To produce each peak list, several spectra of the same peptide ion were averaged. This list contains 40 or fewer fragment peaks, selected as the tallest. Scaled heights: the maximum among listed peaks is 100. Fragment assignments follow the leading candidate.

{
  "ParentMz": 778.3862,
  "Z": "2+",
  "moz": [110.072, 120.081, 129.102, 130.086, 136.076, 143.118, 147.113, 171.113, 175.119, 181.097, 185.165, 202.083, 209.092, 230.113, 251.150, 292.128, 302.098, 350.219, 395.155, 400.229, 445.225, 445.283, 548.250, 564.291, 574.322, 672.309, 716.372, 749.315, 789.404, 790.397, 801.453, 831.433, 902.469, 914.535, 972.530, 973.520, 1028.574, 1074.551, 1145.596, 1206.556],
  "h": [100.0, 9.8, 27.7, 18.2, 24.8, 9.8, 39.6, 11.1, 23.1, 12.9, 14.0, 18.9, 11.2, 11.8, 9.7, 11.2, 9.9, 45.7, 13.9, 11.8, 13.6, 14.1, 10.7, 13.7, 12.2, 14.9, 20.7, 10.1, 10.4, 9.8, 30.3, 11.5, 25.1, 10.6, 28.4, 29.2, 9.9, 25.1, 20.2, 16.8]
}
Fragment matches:
548.250 → y4
749.315 → y6
1206.556 → y10
672.309 → y11^2
350.219 → b3
1145.596 → b10
230.113 → y2-H2O
564.291 → b10-H2O^2
185.165 → a2
110.072 → Imm-H
136.076 → Imm-Y
Matches:
1. VLHSAWLNSHYQT	highly likely, 90%
Elemental formula: C71H102N20O20 | Theoretical neutral mass: 1554.7579 Da | Explained intensity: 37% | Backbone bonds with an ion: 5 of 12 | Source protein: Magnesium-transporting ATPase, P-type 1 (mgtA, P0ABB8) | Protein positions: 399-411 | Organism: Escherichia coli

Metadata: The analysed material came from Escherichia coli. Peptides were fragmented with HCD.